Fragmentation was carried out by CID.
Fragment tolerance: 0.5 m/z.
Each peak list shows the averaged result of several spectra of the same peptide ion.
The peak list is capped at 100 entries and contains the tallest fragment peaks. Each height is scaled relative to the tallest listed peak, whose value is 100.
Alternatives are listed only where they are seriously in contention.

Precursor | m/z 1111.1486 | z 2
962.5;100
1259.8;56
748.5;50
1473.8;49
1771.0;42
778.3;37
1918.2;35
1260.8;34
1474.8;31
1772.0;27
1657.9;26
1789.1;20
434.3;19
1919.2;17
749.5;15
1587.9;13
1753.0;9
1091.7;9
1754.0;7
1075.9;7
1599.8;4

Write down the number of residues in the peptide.
Number of residues: 15.

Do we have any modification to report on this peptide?
Yes, modified as follows: an iTRAQ 8-plex tag on the N-terminus and an iTRAQ 8-plex tag on K15.

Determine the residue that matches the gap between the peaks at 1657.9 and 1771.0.
The distance between the peaks is 113.1, which fits the residue mass of leucine or isoleucine (L/I), 113.1.

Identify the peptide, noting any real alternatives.
[iTRAQ8plex]-ESQEALSPLVDLALK[iTRAQ8plex] [99%]

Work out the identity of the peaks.
b1 at 434.3, y4 at 748.5, y4 iso1 at 749.5, b4 at 778.3, b6 or y6 at 962.5, y7 at 1075.9, y9 at 1259.8, y9 iso1 at 1260.8, b11 at 1473.8, b11 iso1 at 1474.8, b13 at 1657.9, b14-H2O at 1753.0, b14 at 1771.0, b14 iso1 at 1772.0